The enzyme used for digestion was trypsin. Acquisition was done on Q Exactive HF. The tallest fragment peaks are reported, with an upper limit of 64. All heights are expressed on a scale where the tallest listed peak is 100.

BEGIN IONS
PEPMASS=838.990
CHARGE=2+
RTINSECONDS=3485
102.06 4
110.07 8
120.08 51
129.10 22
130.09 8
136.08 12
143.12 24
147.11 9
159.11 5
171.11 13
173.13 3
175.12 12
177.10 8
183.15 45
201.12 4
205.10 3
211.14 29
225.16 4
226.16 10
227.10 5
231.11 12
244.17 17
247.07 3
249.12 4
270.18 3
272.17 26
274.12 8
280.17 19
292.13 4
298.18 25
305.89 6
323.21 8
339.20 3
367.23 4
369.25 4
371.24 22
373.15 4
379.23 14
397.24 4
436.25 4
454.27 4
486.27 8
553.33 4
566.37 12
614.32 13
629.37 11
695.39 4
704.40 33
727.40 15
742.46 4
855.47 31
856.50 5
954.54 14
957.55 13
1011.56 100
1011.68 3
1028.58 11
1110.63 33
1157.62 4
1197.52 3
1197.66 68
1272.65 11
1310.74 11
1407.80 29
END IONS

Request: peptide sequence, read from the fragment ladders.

The uncharged mass of the precursor at m/z 838.990 (2+) is 1675.965 Da.

Take water plus a proton (19.018) as the start and read the y series from the C-terminus:
y1 175.12: +156.10 = R
y2 272.17: +97.05 = P
y3 371.24: +99.07 = V
y4 486.27: +115.03 = D
y5 614.32: +128.05 = Q
y6 727.40: +113.08 = L/I
y7 855.47: +128.07 = Q
y8 954.54: +99.07 = V
y9 1011.56: +57.02 = G
y10 1110.63: +99.07 = V
y11 1197.66: +87.03 = S
y12 1310.74: +113.08 = L/I
y13 1407.80: +97.06 = P
MH+ exceeds the last y ion by 269.17, corresponding to a gap that could be L/I + R

b series, read from the N-terminus, starting from a proton (1.007):
b2 171.11: +170.10 = a gap that could be A + V, or G + L/I
b3 270.18: +99.07 = V
b4 367.23: +97.05 = P

These steps get as far as <170.10>VPLSVGVQLQDVPR, leaving the gaps open. L is written for L/I.

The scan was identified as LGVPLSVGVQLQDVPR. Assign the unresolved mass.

170.10 Da is LG, whose residues add up to 170.106.
Whole peptide: calculated 1675.962 Da, measured 1675.965.

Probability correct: 99%
Fragment assignments: 143.12 is a2, 171.11 is b2, 173.13 is int LS-CO, 175.12 is y1, 183.15 is int PL-CO, 201.12 is int LS, 211.14 is int PL, 270.18 is b3, 272.17 is y2, 280.17 is int PLS-H2O, 298.18 is int PLS, 367.23 is b4, 371.24 is y3, 397.24 is int VPLS, 454.27 is int PLSVG, 486.27 is y4, 553.33 is int PLSVGV, 614.32 is y5, 695.39 is y13-H2O^2, 704.40 is y13^2, 727.40 is y6, 855.47 is y7, 954.54 is y8, 1011.56 is y9, 1110.63 is y10, 1197.66 is y11, 1310.74 is y12, 1407.80 is y13